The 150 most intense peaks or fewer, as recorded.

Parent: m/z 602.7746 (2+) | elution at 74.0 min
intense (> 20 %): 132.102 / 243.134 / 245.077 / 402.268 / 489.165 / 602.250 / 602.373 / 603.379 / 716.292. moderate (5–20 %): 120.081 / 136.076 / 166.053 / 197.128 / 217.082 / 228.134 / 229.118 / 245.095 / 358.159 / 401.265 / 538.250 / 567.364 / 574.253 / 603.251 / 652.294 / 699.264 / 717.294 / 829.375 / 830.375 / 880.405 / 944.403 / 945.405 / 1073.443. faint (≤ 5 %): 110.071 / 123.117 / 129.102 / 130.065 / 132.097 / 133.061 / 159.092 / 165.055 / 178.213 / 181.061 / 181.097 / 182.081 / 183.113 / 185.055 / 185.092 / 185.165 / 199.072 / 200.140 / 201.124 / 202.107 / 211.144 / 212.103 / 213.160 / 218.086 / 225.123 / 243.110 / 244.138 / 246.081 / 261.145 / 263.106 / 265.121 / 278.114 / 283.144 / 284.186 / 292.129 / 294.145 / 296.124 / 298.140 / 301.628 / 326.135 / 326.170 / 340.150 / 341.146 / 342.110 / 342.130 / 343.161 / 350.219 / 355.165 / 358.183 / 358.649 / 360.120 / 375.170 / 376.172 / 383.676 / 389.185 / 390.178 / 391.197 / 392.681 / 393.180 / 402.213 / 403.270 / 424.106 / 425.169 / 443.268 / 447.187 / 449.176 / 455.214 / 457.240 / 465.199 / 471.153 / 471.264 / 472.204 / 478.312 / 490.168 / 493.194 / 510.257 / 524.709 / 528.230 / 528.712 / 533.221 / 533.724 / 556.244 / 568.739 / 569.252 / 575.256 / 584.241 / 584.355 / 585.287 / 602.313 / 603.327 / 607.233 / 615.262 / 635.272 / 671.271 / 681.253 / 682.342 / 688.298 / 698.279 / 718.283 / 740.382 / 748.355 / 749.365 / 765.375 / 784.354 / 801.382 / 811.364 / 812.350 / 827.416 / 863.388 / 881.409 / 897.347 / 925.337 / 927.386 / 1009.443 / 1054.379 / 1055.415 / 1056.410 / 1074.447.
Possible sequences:
  M(+15.99)PDEINIDEL [near certain, 99%]
Mods: oxidation on M1
Chemical formula: C50H81N11O21S
Error: +1.4 ppm
Source protein: Protein phosphatase 1 regulatory subunit 14A (PPP1R14A, Q96A00)
Species: Homo sapiens
Peak identities: 132.10 [y1]; 181.10 [b2-64]; 200.14 [int. IN-28]; 201.12 [int. ID-28]; 217.08 [int. DE-28]; 218.09 [int. DE-28 M+1]; 228.13 [int. IN]; 229.12 [int. ID]; 243.13 [y2-18]; 244.14 [y2-18 M+1]; 245.08 [int. DE]; 245.10 [b2]; 246.08 [int. DE M+1]; 261.15 [y2]; 296.12 [b3-64]; 342.11 [b3-18]; 342.13 [int. PDE]; 343.16 [int. NID]; 358.16 [y3-18]; 360.12 [b3]; 425.17 [b4-64]; 455.21 [int. PDEI]; 471.15 [b4-18]; 472.20 [int. DEIN]; 489.17 [b4]; 490.17 [b4 M+1]; 538.25 [b5-64]; 584.24 [b5-18]; 585.29 [y5-18]; 652.29 [b6-64]; 682.34 [int. PDEINI]; 688.30 [a6]; 698.28 [b6-18]; 699.26 [b6-17]; 716.29 [b6]; 717.29 [b6 M+1]; 765.38 [b7-64]; 801.38 [a7]; 811.36 [b7-18]; 812.35 [b7-17]; 827.42 [y7-18]; 829.38 [b7]; 830.38 [b7 M+1]; 880.41 [b8-64]; 881.41 [b8-64 M+1]; 944.40 [b8]; 945.41 [b8 M+1]; 1009.44 [b9-64]; 1056.41 [b9-17]; 1073.44 [b9]; 1074.45 [b9 M+1]

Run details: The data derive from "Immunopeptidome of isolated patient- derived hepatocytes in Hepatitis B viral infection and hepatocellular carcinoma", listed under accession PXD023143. The specimen is from Homo sapiens. The sample: extract: HLA-I bound peptides (immunoprecipitation). Digestion enzyme: none used. Spectra were acquired by HCD fragmentation; the instrument was Orbitrap Fusion Lumos.